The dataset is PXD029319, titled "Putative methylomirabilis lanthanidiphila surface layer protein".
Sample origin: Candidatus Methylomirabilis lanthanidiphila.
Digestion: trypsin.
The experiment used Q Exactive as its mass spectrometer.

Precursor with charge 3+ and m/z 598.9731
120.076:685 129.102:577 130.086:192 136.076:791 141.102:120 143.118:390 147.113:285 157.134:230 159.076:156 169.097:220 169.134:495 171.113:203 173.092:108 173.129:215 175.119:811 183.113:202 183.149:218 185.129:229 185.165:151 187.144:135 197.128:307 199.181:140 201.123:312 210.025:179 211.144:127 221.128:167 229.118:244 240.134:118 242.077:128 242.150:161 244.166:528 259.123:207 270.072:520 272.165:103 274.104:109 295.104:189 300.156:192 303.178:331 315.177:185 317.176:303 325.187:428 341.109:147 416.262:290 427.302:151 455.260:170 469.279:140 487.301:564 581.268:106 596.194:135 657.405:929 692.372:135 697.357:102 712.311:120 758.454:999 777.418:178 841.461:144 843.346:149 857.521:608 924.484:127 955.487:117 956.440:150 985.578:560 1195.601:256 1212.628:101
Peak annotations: 175.12 y(1)+ | 242.08 a(3)+ | 242.15 int GLA | 270.07 b(3)+ | 274.10 int TGD | 303.18 y(3)+ | 325.19 int PVQ | 341.11 b(4)+ | 416.26 y(4)+ | 487.30 y(5)+ | 596.19 b(7)-H2O+ | 657.41 y(7)+ | 758.45 y(8)+ | 857.52 y(9)+ | 985.58 y(10)+
Proposed peptides:
#1 D[-18.0106]DGATGDPVQVTGLALGAR - 0.40
#2 DD[-18.0106]GATGDPVQVTGLALGAR - 0.40